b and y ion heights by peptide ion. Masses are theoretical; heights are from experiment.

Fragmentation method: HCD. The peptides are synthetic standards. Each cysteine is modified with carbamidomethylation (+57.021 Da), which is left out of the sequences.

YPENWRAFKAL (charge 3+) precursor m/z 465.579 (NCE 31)
132.102 330 y(1)
203.139 270 y(2)
261.123 60 b(2)
331.234 140 y(3)
446.264 30 y(7)(2+)
478.302 40 y(4)
503.285 210 y(8)(2+)
549.340 50 y(5)
567.806 509 y(9)(2+)
596.799 30 b(9)(2+)
616.333 999 y(10)(2+)
632.317 30 b(10)(2+)
705.441 60 y(6)
891.520 90 y(7)
1005.563 270 y(8)
1134.605 160 y(9)

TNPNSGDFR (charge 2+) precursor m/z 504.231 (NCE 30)
175.119 30 y(1)
216.098 330 b(2)
322.187 430 y(2)
396.685 709 y(7)(2+)
437.214 10 y(3)
453.707 10 y(8)(2+)
494.236 60 y(4)
581.268 210 y(5)
695.311 210 y(6)
792.363 999 y(7)

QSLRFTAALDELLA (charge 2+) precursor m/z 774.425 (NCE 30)
203.139 440 y(2)
216.098 30 b(2)
316.223 30 y(3)
402.722 50 b(7)(2+)
438.240 240 b(8)(2+)
485.283 40 b(4)
494.782 210 b(9)(2+)
552.296 979 b(10)(2+)
616.817 999 b(11)(2+)
632.352 30 b(5)
673.359 60 b(12)(2+)
733.399 100 b(6)
804.436 190 b(7)
875.473 420 b(8)
988.557 420 b(9)
1103.584 320 b(10)
1232.627 899 b(11)
1345.711 380 b(12)

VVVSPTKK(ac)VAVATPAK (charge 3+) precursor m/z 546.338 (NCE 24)
199.144 250 b(2)
298.213 50 b(3)
315.203 50 y(3)
329.200 10 y(7)(2+)
385.245 30 b(4)
416.250 30 y(4)
441.276 90 b(8)(2+)
487.287 90 y(5)
490.811 50 b(9)(2+)
526.329 60 b(10)(2+)
575.863 10 b(11)(2+)
586.356 120 y(6)
626.885 250 y(12)(2+)
657.393 190 y(7)
670.401 360 y(13)(2+)
711.440 20 b(7)
719.935 999 y(14)(2+)
756.461 20 y(8)
769.469 70 y(15)(2+)
881.545 60 b(8)
926.567 10 y(9)
980.614 30 b(9)
1051.651 20 b(10)

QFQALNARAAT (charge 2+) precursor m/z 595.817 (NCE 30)
120.066 150 y(1)
191.103 30 y(2)
276.134 480 b(2)
404.193 160 b(3)
418.241 120 y(4)
465.251 60 b(8)(2+)
475.230 190 b(4)
489.278 200 y(5)
500.770 60 b(9)(2+)
531.788 30 y(10)(2+)
536.288 40 b(10)(2+)
588.314 40 b(5)
603.321 619 y(6)
716.405 709 y(7)
787.442 999 y(8)
915.501 260 y(9)
1000.532 40 b(9)
1071.569 20 b(10)

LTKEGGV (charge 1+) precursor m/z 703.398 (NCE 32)
175.108 60 y(2)
215.139 100 b(2)
343.234 280 b(3)
472.277 979 b(4)
489.267 999 y(5)
529.298 270 b(5)
586.320 130 b(6)
590.314 320 y(6)

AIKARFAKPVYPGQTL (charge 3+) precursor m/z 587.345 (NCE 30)
132.102 559 y(1)
185.128 130 b(2)
233.150 999 y(2)
313.223 10 b(3)
384.261 20 b(4)
443.785 160 b(8)(2+)
492.311 60 b(9)(2+)
515.282 160 y(5)
540.362 40 b(5)
541.845 120 b(10)(2+)
623.377 609 b(11)(2+)
671.903 70 b(12)(2+)
678.346 30 y(6)
687.430 50 b(6)
700.414 320 b(13)(2+)
724.406 40 y(13)(2+)
758.467 160 b(7)
764.443 709 b(14)(2+)
788.454 80 y(14)(2+)
814.967 270 b(15)(2+)
886.562 230 b(8)
1082.683 50 b(10)
1245.747 100 b(11)

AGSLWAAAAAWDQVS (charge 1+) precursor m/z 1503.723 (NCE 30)
515.261 210 b(5)
586.298 450 b(6)
657.336 599 b(7)
728.373 999 b(8)
799.410 839 b(9)
870.447 519 b(10)
1056.526 130 b(11)
1299.612 100 b(13)